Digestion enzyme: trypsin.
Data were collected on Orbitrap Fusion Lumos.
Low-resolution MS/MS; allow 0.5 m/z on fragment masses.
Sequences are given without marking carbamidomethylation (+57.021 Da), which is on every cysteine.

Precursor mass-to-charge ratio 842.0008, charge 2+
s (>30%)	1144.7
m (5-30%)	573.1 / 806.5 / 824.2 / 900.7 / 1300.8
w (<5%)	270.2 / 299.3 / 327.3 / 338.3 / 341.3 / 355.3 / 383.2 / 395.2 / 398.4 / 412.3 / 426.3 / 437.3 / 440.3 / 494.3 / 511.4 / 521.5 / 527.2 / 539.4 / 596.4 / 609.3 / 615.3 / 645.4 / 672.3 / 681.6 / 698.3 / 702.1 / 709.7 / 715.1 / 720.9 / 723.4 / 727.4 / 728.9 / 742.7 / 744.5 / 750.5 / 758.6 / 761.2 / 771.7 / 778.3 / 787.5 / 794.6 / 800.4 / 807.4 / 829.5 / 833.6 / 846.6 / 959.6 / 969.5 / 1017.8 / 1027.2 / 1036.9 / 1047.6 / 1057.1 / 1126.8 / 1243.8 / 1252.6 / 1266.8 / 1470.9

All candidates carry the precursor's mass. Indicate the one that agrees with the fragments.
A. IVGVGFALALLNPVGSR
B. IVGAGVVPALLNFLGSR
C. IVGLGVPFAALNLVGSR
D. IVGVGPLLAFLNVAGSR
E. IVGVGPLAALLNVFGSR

C. b and y ions that find a matching peak: 5 for A, 7 for B, 14 for C, 4 for D and 5 for E.

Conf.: 0.99
Ions assigned: 645.4 y6 | 758.6 y7 | 829.5 y8 | 900.7 y9 | 1047.6 y10 | 1144.7 y11 | 1243.8 y12 | 1300.8 y13 | 1470.9 y15 | 270.2 b3 | 440.3 b5 | 539.4 b6 | 1126.8 y11-H2O | 412.3 a5 | 511.4 a6